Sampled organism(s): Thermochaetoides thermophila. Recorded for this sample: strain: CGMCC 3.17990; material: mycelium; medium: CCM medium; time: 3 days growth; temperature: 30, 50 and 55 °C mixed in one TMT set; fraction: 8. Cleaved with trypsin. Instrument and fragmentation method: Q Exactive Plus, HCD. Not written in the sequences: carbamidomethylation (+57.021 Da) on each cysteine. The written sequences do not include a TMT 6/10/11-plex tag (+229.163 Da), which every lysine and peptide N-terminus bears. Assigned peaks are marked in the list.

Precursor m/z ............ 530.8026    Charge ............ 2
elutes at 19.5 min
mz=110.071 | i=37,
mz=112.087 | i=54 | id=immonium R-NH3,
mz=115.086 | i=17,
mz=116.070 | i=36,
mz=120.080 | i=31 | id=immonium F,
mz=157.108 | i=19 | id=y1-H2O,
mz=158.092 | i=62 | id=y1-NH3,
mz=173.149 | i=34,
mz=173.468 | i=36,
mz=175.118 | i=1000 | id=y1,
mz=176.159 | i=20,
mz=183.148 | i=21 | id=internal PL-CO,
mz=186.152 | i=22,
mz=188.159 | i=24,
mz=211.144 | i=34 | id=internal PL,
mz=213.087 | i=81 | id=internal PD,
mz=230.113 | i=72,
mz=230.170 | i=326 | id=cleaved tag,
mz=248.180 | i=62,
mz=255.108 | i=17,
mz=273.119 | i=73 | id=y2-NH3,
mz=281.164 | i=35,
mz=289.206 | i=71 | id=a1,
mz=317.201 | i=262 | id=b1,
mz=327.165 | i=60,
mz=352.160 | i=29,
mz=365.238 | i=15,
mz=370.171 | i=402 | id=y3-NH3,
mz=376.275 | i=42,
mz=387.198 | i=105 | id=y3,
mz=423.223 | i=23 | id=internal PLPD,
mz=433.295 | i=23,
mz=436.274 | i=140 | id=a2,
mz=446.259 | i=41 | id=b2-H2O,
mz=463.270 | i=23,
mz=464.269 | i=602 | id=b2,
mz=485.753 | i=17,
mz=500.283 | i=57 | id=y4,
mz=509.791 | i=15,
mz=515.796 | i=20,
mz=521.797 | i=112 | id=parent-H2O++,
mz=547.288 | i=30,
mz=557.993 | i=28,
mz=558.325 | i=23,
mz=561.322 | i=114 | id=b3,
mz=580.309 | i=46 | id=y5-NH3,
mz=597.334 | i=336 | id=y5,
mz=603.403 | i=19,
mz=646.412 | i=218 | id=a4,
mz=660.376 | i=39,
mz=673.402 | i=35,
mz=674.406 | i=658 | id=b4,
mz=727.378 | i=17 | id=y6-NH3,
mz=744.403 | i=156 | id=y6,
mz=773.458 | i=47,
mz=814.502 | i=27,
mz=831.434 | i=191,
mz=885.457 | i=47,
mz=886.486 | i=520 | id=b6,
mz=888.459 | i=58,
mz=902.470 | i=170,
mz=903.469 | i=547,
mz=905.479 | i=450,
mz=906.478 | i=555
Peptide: SFPLPDR, 99%
Modified residues: only the fixed ones; Elemental formula: C46[13C]4H78N11[15N]O13; Calculated mass: 1059.5916 Da; Precursor mass error: -0.9 ppm; Explained intensity: 66%; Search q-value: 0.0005; Protein: Vacuolar protein sorting-associated protein 74 (CTHT_0017380, G0S2I8); Measured neutral mass: 1059.591 Da; Residues whose order the peaks leave open: P5-D6